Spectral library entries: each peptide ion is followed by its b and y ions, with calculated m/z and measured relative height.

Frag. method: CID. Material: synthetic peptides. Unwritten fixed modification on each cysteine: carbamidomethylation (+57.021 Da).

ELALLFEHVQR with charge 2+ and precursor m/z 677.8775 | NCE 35
243.134 : 30 = b2
303.178 : 70 = y2
314.171 : 80 = b3
402.246 : 90 = y3
427.255 : 90 = b4
464.754 : 40 = y7++
477.258 : 10 = b8++
521.296 : 120 = y8++
539.305 : 220 = y4
540.339 : 70 = b5
556.814 : 290 = y9++
590.822 : 20 = b10++
613.356 : 50 = y10++
668.347 : 999 = y5
687.408 : 20 = b6
815.416 : 539 = y6
816.450 : 230 = b7
928.500 : 310 = y7
953.509 : 60 = b8
1041.584 : 70 = y8
1052.578 : 60 = b9
1112.621 : 50 = y9
1180.636 : 50 = b10
1225.705 : 30 = y10

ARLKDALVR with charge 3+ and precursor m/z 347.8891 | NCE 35
171.118 : 102 = b3++
175.119 : 163 = y1
194.139 : 41 = y3++
228.146 : 224 = b2
229.658 : 61 = y4++
235.166 : 102 = b4++
274.187 : 775 = y2
287.171 : 61 = y5++
292.679 : 999 = b5++
328.198 : 489 = b6++
341.230 : 163 = b3
384.740 : 102 = b7++
387.271 : 816 = y3
407.761 : 41 = y7++
434.274 : 41 = b8++
458.309 : 714 = y4
469.325 : 489 = b4
485.811 : 82 = y8++
573.336 : 285 = y5
584.352 : 102 = b5

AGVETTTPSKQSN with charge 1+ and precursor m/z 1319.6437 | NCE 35
660.331 : 999 = y6
761.379 : 260 = y7
844.405 : 30 = b9
862.427 : 90 = y8
963.474 : 190 = y9
972.500 : 20 = b10
1092.517 : 100 = y10
1100.558 : 470 = b11
1187.590 : 280 = b12
1191.585 : 20 = y11
1248.607 : 20 = y12

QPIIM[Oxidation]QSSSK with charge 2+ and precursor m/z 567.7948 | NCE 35
321.177 : 200 = y3
398.697 : 300 = y7++
408.209 : 300 = y4
455.239 : 400 = y8++
536.267 : 699 = y5
683.303 : 999 = y6
796.387 : 500 = y7

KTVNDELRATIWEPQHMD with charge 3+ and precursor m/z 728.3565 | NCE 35
230.150 : 11 = b2
265.085 : 44 = y2
329.218 : 22 = b3
402.144 : 200 = y3
443.261 : 11 = b4
471.692 : 22 = y7++
478.762 : 44 = b8++
514.280 : 55 = b9++
528.234 : 22 = y8++
530.203 : 22 = y4
558.288 : 67 = b5
564.804 : 55 = b10++
578.758 : 55 = y9++
614.277 : 22 = y10++
621.346 : 133 = b11++
627.255 : 544 = y5
687.331 : 133 = b6
692.327 : 55 = y11++
714.386 : 133 = b12++
748.869 : 200 = y12++
756.298 : 89 = y6
778.907 : 788 = b13++
800.415 : 33 = b7
813.391 : 200 = y13++
827.433 : 78 = b14++
870.904 : 100 = y14++
891.463 : 999 = b15++
927.926 : 189 = y15++
942.377 : 222 = y7
956.516 : 11 = b8
959.992 : 511 = b16++
977.460 : 433 = y16++
1025.512 : 33 = b17++
1027.553 : 610 = b9
1055.462 : 55 = y8
1128.601 : 22 = b10
1156.509 : 22 = y9
1227.546 : 22 = y10
1241.685 : 33 = b11
1427.764 : 11 = b12
1556.807 : 22 = b13